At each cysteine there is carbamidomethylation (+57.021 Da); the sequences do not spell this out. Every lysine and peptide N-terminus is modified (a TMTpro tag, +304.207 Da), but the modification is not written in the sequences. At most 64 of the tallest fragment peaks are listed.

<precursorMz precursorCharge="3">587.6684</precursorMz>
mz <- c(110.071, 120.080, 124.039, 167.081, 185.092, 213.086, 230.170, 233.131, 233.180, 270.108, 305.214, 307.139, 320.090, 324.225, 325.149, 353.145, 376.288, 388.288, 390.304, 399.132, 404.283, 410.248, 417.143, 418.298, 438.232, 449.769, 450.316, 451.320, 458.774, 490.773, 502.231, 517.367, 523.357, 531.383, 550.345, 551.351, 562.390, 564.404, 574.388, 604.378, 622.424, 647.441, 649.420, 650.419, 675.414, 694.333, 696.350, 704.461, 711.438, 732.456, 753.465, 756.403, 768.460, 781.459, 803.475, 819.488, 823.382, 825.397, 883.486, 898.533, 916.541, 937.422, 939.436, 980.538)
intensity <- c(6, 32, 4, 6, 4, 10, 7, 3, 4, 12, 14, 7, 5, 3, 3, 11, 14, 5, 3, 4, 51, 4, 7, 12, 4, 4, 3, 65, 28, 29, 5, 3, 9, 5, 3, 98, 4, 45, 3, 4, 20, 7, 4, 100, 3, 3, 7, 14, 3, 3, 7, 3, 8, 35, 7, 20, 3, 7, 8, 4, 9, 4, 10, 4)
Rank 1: VFVMPN[Deamidated]GM[Oxidation]LK, 99%
Modifications: deamidation on N6 and oxidation on M8 | Monoisotopic mass: 1759.9862 Da | Precursor error: -1.6 ppm | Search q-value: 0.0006 | Source protein: Proteasome activator complex subunit 3 (PSME3, P61289) | Stretches of unproven order: none
Ions assigned:
| m/z | ion |
|---|---|
| 650.42 | b3 |
| 551.35 | b2 |
| 451.32 | y1 |
| 404.28 | b1 |
| 564.40 | y2 |
| 781.46 | b4 |
| 120.08 | F immonium |
| 490.77 | y6++ |
| 458.77 | y6-CH4SO++ |
| 819.49 | y5-CH4SO |
| 622.42 | a3 |
| 376.29 | a1 |
| 305.21 | cleaved tag |
| 704.46 | y4-CH4SO |
| 270.11 | internal-PN[Deamidated]G |
| 213.09 | internal-PN[Deamidated] |
| 916.54 | y6-CH4SO |
| 523.36 | a2 |
| 768.46 | y4 |
| 883.49 | y5 |
| 647.44 | y3-CH4SO |
| 417.14 | internal-PN[Deamidated]GM[Oxidation] |
| 753.47 | a4 |
| 320.09 | internal-N[Deamidated]GM[Oxidation] |
| 185.09 | internal-PN[Deamidated]-CO |
| 980.54 | y6 |
| 711.44 | y3 |

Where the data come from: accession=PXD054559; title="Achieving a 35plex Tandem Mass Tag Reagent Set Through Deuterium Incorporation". The sample was prepared from Homo sapiens. Recorded for this sample: material: cells. The enzyme used for digestion was trypsin. Fragment ions were generated by HCD.